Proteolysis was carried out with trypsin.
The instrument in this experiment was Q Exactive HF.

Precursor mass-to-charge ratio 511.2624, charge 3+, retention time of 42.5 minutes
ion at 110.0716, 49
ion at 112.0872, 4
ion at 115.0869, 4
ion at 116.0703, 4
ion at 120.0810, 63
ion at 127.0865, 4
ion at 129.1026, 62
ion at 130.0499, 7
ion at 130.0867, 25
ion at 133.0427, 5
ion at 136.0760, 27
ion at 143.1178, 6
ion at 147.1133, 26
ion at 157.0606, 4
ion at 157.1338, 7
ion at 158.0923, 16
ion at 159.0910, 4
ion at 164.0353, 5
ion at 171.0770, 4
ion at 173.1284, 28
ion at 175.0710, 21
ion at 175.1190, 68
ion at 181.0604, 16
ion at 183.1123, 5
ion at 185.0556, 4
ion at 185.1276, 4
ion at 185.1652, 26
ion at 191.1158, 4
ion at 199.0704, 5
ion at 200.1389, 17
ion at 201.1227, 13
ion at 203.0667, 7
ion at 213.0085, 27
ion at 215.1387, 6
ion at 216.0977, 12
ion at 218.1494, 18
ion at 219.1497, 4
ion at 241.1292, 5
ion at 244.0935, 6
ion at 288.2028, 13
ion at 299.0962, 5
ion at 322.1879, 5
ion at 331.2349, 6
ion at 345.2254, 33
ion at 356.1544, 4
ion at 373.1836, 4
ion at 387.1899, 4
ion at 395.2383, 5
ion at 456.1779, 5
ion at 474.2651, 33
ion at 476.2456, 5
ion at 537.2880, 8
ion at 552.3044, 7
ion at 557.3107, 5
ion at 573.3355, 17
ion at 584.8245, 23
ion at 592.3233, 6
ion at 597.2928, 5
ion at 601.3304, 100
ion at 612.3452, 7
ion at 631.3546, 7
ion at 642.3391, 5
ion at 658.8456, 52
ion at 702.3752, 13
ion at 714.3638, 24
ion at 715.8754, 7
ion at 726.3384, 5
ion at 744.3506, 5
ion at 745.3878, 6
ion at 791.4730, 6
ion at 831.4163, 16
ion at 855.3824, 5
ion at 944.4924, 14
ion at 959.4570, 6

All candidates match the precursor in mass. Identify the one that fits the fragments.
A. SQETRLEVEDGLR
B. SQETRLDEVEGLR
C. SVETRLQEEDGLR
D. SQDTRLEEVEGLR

D
Counting the matched b and y ions gives 5 for A, 9 for B, 3 for C and 12 for D.

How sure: confident
Peak identities:
* 112.0872 = imm. R-17
* 158.0923 = y(1)-17
* 175.1190 = y(1)
* 199.0704 = b(2)-17
* 216.0977 = b(2)
* 288.2028 = y(2)
* 345.2254 = y(3)
* 373.1836 = internal DTR
* 474.2651 = y(4)
* 573.3355 = y(5)
* 592.3233 = y(10)-18(2+)
* 601.3304 = y(10)(2+)
* 658.8456 = y(11)(2+)
* 702.3752 = y(6)
* 714.3638 = y(12)-17(2+)
* 831.4163 = y(7)
* 944.4924 = y(8)
* 959.4570 = b(8)